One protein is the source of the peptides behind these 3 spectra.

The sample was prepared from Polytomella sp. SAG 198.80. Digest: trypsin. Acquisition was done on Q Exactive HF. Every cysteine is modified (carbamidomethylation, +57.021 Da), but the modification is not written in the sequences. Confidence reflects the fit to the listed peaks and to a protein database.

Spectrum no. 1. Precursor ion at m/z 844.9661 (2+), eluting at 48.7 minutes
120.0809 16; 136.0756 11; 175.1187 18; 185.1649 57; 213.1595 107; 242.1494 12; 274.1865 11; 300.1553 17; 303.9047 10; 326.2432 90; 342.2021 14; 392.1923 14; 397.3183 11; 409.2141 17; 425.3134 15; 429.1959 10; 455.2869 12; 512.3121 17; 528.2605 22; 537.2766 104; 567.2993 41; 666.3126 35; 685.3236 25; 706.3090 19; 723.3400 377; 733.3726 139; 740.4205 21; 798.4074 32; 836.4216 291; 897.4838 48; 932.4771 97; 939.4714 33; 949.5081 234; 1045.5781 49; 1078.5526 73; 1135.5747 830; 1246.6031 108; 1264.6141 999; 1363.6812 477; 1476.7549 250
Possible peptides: {"LVLVEGELLGEGAFSR": "confident, 99%"}
Assigned peaks: 120.0809 Imm-F, 175.1187 y1, 185.1649 a2, 213.1595 b2, 300.1553 int(GEL), 326.2432 b3, 342.2021 int(LVE), 392.1923 y3-NH3, 397.3183 a4, 409.2141 y3, 425.3134 b4, 429.1959 int(EGEL), 537.2766 y5, 666.3126 y6, 706.3090 y7-NH3, 723.3400 y7, 740.4205 b7, 836.4216 y8, 932.4771 y9-NH3, 949.5081 y9, 1078.5526 y10, 1135.5747 y11, 1246.6031 y12-H2O, 1264.6141 y12, 1363.6812 y13, 1476.7549 y14

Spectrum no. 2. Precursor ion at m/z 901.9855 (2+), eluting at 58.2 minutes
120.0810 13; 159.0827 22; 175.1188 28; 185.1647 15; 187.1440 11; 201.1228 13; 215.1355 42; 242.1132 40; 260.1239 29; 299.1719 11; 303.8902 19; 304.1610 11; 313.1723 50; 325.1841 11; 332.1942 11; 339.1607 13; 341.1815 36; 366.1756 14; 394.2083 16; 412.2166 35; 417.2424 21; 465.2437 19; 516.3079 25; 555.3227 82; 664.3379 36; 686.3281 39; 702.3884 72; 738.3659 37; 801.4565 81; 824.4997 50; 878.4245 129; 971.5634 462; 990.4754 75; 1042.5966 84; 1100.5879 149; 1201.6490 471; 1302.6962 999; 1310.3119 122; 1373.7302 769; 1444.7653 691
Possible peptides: {"SATVAATTEAVVWVLER": "confident, 99%"}
Assigned peaks: 175.1188 y1, 201.1228 int(TV), 242.1132 b3-H2O, 260.1239 b3, 304.1610 y2, 341.1815 b4-H2O, 412.2166 b5-H2O, 417.2424 y3, 516.3079 y4, 702.3884 y5, 801.4565 y6, 971.5634 y8, 1100.5879 y9, 1201.6490 y10, 1302.6962 y11, 1373.7302 y12, 1444.7653 y13

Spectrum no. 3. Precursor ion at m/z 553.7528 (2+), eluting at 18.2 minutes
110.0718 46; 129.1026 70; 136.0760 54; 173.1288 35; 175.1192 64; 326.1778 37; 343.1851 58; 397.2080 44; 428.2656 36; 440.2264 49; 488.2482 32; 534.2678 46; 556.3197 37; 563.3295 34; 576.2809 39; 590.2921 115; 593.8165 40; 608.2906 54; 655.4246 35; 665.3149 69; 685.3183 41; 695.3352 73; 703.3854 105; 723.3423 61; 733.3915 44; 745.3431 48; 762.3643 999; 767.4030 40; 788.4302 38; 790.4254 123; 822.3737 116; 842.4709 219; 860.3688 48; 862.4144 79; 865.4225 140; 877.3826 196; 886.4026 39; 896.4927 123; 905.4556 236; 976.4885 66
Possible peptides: {"TQDPMEVMR": "confident, 99%"}
Assigned peaks: 175.1192 y1, 534.2678 y4, 665.3149 y5, 745.3431 y6-NH3, 762.3643 y6, 860.3688 y7-NH3, 877.3826 y7
Looks chimeric with: MADSFNVPAR/2 at m/z 554.27, with 556.3197 y5, 703.3854 y6, 790.4254 y7, 976.4885 y9

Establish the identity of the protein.
cGMP-dependent protein kinase (PPAR00522_LOCUS3358, A0A7S0USJ8, Polytomella parva).

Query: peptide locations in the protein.
SATVAATTEAVVWVLER (148-164), LVLVEGELLGEGAFSR (386-401), TQDPMEVMR (614-622).

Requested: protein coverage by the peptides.
Covered residues: 42/732 (6%).